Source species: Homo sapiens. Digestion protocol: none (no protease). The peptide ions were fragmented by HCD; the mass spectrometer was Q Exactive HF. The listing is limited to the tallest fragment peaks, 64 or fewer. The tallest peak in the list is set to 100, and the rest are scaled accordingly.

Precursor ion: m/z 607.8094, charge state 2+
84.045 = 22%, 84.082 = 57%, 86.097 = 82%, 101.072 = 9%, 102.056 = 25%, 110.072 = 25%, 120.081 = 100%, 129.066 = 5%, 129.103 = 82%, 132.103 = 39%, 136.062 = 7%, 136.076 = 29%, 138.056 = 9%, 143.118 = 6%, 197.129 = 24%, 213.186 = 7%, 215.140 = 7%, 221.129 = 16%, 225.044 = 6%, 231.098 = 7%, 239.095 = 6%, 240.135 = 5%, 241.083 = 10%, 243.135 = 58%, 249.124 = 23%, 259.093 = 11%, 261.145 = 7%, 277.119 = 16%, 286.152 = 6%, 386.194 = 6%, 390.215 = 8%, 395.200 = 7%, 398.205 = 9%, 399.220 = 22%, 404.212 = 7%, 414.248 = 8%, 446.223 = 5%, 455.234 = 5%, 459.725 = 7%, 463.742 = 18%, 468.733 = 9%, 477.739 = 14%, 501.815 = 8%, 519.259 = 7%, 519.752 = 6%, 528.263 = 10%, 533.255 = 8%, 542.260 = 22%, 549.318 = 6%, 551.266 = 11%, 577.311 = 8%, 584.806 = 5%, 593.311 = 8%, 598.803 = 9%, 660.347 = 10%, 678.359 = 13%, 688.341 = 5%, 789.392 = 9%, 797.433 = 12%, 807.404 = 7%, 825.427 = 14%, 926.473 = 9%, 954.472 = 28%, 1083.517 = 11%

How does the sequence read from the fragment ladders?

The precursor ion (m/z 607.8094, charge 2+) has a neutral mass of 1213.604 Da.

b series from the N-terminal end, starting value H+ (1.007):
b2 286.152: +285.145 = a mass that would fit E + R, or V + W
b3 414.248: +128.096 = K
b4 577.311: +163.063 = Y
b5 678.359: +101.048 = T
b6 825.427: +147.068 = F
b7 954.472: +129.045 = E
b8 1083.517: +129.045 = E
From the end of the b ladder to the whole peptide (MH+, less water): 113.08 = L/I

These singly charged ions give only part of the sequence: <gap 285.145>KYTFEEL. Any L could be I.

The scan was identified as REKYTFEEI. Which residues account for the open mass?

RE accounts for the 285.145 gap (calc. 285.144).
The peptide's calculated mass is 1213.598 Da.

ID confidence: 0.99
Interpreted peaks: y_1 132.103, y_2 261.145, b_2 286.152, b_3 414.248, b_4 577.311, b_5 678.359, b_6 825.427, b_7 954.472, b_7 2+ 477.739, b_8 1083.517, b_8 2+ 542.260, y_2-H2O 243.135, b_5-H2O 660.347, b_6-H2O 2+ 404.212, b_7-H2O 2+ 468.733, b_8-H2O 2+ 533.255, a_4 549.318, a_6 797.433, a_7 926.473, prec-H2O 2+ 598.803, internal TF-CO 221.129, internal EE-CO 231.098, internal EE-H2O 241.083, internal TF 249.124, internal EE 259.093, internal FE 277.119, imm(E-H2O) 84.045, imm(K-NH3) 84.082, imm(L/I) 86.097, imm(E) 102.056, imm(F) 120.081, imm(Y) 136.076